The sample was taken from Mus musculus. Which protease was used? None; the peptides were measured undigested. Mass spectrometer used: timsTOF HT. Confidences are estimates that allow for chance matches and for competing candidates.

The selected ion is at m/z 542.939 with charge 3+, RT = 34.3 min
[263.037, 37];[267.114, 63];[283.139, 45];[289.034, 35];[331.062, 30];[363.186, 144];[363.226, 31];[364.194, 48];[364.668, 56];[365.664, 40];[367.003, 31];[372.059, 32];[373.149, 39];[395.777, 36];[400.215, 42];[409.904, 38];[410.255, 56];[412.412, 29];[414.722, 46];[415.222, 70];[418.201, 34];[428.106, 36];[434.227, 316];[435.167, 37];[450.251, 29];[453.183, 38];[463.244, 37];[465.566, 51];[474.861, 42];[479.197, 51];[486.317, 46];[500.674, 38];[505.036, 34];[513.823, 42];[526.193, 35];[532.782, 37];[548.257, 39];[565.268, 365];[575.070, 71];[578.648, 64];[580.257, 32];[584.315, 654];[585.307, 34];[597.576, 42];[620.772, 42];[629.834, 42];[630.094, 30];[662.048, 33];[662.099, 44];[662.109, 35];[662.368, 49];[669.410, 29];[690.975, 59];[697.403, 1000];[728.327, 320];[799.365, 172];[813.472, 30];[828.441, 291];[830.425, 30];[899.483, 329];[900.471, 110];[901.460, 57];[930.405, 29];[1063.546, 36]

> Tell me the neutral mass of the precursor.
1625.795 Da, which is the difference m/z − 1.00728 multiplied by 3.

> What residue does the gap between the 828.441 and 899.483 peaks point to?
Observed difference: 71.042. Matching residue: alanine (A). Residue mass: 71.037.

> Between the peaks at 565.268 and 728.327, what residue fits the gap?
The residue matching the gap of 163.059 is tyrosine (Y), residue mass 163.063.

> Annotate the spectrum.
363.19 [y3], 434.23 [y4], 565.27 [y5], 283.14 [y5++], 728.33 [y6], 364.67 [y6++], 799.37 [y7], 930.41 [y8], 584.32 [b5], 697.40 [b6], 828.44 [b7], 414.72 [b7++], 899.48 [b8], 450.25 [b8++], 620.77 [y11-NH3++], 669.41 [a6], 453.18 [YMAS internal]

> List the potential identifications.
{"NRVVDLMAYMASKE": "near certain"}

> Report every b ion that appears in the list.
b5, b6, b7 and b8.

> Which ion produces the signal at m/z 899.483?
m/z 899.483 is b8: the first 8 residues (NRVVDLMA), charge 1+.

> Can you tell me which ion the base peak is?
m/z 697.403: b6, the first 6 residues (NRVVDL), charge 1+.